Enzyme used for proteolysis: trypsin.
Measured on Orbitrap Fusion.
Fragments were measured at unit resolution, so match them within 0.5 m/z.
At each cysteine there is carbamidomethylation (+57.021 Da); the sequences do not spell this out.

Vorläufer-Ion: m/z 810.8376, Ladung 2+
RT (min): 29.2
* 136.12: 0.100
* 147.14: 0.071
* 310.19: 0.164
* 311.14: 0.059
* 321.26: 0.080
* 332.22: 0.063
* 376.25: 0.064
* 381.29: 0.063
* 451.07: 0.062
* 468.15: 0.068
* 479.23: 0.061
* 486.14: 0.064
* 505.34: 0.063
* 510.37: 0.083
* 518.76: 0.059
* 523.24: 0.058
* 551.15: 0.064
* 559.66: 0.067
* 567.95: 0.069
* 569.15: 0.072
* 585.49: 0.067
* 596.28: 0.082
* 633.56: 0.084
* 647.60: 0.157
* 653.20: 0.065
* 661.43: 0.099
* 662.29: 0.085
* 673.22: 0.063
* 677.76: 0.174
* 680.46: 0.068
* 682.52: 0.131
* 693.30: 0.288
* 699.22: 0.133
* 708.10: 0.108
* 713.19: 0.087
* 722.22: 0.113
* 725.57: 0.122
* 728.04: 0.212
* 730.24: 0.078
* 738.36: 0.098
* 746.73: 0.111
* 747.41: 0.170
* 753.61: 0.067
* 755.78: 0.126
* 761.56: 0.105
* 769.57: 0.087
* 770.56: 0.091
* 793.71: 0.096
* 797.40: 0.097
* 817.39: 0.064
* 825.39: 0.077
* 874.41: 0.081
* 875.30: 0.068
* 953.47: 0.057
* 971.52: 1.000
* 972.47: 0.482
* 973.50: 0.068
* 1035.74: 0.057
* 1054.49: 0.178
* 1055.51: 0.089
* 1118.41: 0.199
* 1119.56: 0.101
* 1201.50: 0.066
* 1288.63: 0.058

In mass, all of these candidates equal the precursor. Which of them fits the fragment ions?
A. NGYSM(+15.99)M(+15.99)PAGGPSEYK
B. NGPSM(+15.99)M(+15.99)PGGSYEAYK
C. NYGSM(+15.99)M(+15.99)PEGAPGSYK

Chosen: B (NGPSM(+15.99)M(+15.99)PGGSYEAYK). Series b and y, matched ions: 6 for A, 15 for B and 5 for C.

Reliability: almost certain
Matched peaks:
147.14,y1
310.19,y2
381.29,y3
510.37,y4
673.22,y5
817.39,y7
874.41,y8
971.52,y9
1118.41,y10
633.56,y11 2+
725.57,y13 2+
747.41,b7
953.47,y9-H2O
486.14,b5-NH3
730.24,b7-NH3
136.12,immonium Y
972.47,y9 iso1
1119.56,y10 iso1